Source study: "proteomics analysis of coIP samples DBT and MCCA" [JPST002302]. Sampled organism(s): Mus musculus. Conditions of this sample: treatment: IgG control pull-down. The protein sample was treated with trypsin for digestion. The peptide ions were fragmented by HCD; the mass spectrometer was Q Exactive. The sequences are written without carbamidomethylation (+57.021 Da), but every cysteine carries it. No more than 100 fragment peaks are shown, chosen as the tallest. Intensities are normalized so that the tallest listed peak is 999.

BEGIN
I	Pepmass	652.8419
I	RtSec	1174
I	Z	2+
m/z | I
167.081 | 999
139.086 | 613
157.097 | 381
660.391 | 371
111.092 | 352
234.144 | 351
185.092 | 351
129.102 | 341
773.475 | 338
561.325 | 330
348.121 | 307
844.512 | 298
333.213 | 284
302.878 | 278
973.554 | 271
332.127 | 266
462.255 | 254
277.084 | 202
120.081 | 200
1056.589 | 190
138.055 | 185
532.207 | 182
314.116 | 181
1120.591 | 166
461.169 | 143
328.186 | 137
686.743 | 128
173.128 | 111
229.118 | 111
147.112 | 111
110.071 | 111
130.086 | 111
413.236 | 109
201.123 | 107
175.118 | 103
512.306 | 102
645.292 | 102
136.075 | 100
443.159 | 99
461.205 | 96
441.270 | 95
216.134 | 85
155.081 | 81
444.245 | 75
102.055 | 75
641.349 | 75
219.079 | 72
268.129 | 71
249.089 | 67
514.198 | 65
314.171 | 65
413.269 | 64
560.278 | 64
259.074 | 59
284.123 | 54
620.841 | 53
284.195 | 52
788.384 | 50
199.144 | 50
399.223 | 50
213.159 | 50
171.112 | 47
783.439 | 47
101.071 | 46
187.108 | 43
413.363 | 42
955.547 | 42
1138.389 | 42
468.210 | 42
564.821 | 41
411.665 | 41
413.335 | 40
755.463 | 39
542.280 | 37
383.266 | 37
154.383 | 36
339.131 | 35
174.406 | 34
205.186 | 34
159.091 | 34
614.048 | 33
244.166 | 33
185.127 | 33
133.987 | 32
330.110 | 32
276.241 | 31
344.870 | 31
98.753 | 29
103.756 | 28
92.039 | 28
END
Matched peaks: y1 +K at 147.112; y2 +S at 234.144; y3 +V at 333.213; y4 +E at 462.255; y5 +V at 561.325; y6 +V at 660.391; y7 +L at 773.475; y8 +A at 844.512; y9 +E at 973.554; y10 +M[+15.9949] at 1120.591; b2 +[+42.0106]-AA at 185.092; b3 +M[+15.9949] at 332.127; b4 +E at 461.169; b5 +A at 532.207; b6 +L at 645.292; y1-H2O at 129.102; y1-NH3 at 130.086; y2-H2O at 216.134; y4-H2O at 444.245; y7-H2O at 755.463; y9-H2O at 955.547; y10-CH4SO at 1056.589; b2-H2O at 167.081; b3-CH4SO at 268.129; b3-H2O at 314.116; b4-H2O at 443.159; b5-CH4SO at 468.210; b5-H2O at 514.198; a2 at 157.097; prec-CH4SO^2 at 620.841; internal AL at 185.127; internal VS at 187.108; internal VV at 199.144; internal VE-CO at 201.123; internal LV at 213.159; internal AM[+15.9949] at 219.079; internal VE at 229.118; internal M[+15.9949]E-CO at 249.089; internal M[+15.9949]E-H2O at 259.074; internal M[+15.9949]E at 277.084; internal ALV at 284.195; internal EAL at 314.171; internal VVE at 328.186; internal AM[+15.9949]E-H2O at 330.110; internal AM[+15.9949]E at 348.121; internal ALVV at 383.266; internal EALV at 413.236; internal LVVE at 441.270; internal M[+15.9949]EAL at 461.205; imm(E) at 102.055
Assignment: [+42.0106]-AAM[+15.9949]EALVVEVSK [65%]; alternatively anything else [35%]